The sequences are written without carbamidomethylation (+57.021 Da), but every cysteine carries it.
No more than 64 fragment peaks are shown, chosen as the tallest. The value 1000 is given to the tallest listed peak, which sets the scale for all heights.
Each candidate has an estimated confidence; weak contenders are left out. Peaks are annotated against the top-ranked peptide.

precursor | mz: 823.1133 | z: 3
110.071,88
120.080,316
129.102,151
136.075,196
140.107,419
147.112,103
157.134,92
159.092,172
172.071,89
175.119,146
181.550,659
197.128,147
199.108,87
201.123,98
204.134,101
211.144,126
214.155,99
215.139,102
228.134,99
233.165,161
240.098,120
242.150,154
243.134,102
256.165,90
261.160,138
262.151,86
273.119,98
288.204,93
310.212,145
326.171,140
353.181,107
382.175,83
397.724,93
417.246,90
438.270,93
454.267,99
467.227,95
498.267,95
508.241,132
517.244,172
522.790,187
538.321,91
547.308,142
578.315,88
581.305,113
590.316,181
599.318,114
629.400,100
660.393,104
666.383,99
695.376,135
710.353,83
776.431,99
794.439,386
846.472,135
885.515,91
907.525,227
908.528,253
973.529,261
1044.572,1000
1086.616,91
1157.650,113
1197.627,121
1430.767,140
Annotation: 147.112: y1 | 204.134: y2 | 547.308: y5 | 660.393: y6 | 846.472: y7 | 1044.572: y9 | 522.790: y9^2 | 1157.650: y10 | 242.150: b2 | 695.376: b6 | 794.439: b7 | 907.525: b8 | 129.102: y1-18 | 353.181: b3-17 | 467.227: b4-18 | 776.431: b7-18 | 214.155: a2 | 273.119: TGN internal | 310.212: PLV internal | 326.171: DPL internal | 599.318: PTWLT internal | 159.092: W immonium | 908.528: b8 iso1
Peptide: QLQDPLVIMTGNIPTWLTELGK 99%
Molecular formula: C112H183N27O33S; Monoisotopic mass: 2466.3192 Da; Precursor mass error: -0.5 ppm; Bonds covered: 11 of 21; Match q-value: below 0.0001; Protein match: E3 ubiquitin-protein ligase TRIP12 (TRIP12, Q14669); Position in protein: 1515-1536; Order taken from the database: Q1-L2, Q3-L6, M9-N12, P14-T15, T18-L20

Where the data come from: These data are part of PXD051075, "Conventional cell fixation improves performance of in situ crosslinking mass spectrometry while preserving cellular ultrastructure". Organisms in this study: Escherichia coli and Homo sapiens. Sample conditions: strain: A549; material: cells; treatment: 4% formaldehyde fixation; dose: 1 mM labeling reagent; time: 30 min labeling; medium: Ham's F-12K with 10% FBS. Digestion of the proteins employed trypsin. Instrument and fragmentation method: Orbitrap Eclipse, HCD.